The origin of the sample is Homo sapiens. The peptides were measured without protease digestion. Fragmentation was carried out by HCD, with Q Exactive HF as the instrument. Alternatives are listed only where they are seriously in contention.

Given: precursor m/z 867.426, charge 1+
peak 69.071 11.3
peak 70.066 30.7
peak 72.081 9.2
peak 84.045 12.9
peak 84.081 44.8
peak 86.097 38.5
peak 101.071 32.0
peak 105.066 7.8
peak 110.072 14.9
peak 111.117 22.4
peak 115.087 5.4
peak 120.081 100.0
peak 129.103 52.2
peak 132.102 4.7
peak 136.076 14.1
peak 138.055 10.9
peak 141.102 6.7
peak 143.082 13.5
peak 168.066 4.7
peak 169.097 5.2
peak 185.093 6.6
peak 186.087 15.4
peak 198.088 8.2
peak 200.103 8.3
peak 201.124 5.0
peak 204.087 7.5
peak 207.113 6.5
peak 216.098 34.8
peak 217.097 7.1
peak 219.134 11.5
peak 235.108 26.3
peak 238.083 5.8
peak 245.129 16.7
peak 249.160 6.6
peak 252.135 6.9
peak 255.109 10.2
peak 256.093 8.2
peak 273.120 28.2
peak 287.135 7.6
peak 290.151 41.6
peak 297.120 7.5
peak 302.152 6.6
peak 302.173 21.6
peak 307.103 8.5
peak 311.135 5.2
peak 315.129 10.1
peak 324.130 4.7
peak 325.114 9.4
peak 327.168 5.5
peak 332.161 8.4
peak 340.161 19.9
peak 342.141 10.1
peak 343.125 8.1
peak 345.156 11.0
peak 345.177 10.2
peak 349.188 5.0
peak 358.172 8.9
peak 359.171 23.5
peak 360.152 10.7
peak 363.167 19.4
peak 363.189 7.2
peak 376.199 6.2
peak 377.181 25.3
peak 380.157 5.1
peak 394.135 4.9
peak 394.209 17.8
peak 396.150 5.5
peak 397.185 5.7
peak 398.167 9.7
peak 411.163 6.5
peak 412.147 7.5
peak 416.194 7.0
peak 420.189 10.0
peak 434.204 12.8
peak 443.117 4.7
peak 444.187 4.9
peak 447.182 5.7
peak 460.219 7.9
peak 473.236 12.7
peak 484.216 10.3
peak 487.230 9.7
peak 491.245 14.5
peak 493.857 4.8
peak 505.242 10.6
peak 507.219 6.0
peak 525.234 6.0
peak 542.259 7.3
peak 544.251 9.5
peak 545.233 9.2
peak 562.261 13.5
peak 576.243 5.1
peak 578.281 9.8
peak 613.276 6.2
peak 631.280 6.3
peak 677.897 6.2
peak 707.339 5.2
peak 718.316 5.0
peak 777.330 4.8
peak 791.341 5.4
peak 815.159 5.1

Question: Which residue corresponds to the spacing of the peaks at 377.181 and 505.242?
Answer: A difference of 128.061 is observed; it matches glutamine (Q), residue mass 128.059.

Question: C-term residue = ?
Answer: L/I, leucine or isoleucine.

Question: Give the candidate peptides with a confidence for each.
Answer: AAFSQGSSL - high, 99%

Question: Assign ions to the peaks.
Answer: [(84.05, "imm. Q-NH3"), (86.10, "imm. L/I"), (101.07, "imm. Q"), (115.09, "a2"), (120.08, "imm. F"), (132.10, "y1"), (143.08, "b2"), (201.12, "y2-H2O"), (219.13, "y2"), (255.11, "SQG-H2O internal"), (273.12, "SQG internal"), (290.15, "b3"), (345.16, "FSQ-H2O internal"), (345.18, "y4-H2O"), (349.19, "a4"), (359.17, "b4-H2O"), (360.15, "SQGS internal"), (363.17, "FSQ internal"), (363.19, "y4"), (377.18, "b4"), (420.19, "FSQG internal"), (434.20, "AFSQ internal"), (473.24, "y5-H2O"), (487.23, "b5-H2O"), (491.25, "y5"), (505.24, "b5"), (544.25, "b6-H2O"), (545.23, "b6-NH3"), (562.26, "b6"), (578.28, "y6"), (631.28, "b7-H2O"), (707.34, "y7-H2O"), (718.32, "b8-H2O")]

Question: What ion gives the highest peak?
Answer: The signal at m/z 120.081 corresponds to imm. F, namely the immonium ion of phenylalanine.